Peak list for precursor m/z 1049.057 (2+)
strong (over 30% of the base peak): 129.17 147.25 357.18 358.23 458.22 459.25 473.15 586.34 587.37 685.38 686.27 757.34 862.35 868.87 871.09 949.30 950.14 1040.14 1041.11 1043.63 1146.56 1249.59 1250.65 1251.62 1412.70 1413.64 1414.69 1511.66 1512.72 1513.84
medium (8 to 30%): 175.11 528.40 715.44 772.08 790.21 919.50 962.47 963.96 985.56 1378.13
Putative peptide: KASGEIVYCGQVFEKTPLK
How sure: high, 99%
Competing matches: none in contention
Modifications: none
Chemical formula: C95H153N23O28S
Calculated mass: 2096.0976 Da
Intensity explained: 56%
Bond coverage: 12 of 18
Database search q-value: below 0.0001
Observed mass: 2096.099 Da
Stretches of unproven order: K1-A2, S3-E5, I6-V7, G10-V12
Identified fragments:
mz,ion
147.25,y1
357.18,y3
458.22,y4
586.34,y5
715.44,y6
862.35,y7
1146.56,y10
1249.59,y11
1412.70,y12
949.30,y17^2
473.15,b5
685.38,b7
871.09,b16^2
919.50,b17^2
1511.66,y13 or b14
1040.14,precursor-18^2
587.37,y5+i
686.27,b7+i
1413.64,y12+i

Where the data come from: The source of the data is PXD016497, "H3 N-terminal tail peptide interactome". The sample was sourced from Xenopus laevis. Experimental condition: material: egg extract; extract: biotinylated H3.3 N-terminal tail peptide pull-down, streptavidin beads. For digestion, trypsin was used. Instrument: Orbitrap Fusion; fragmentation: HCD. Fragment tolerance: 0.5 m/z.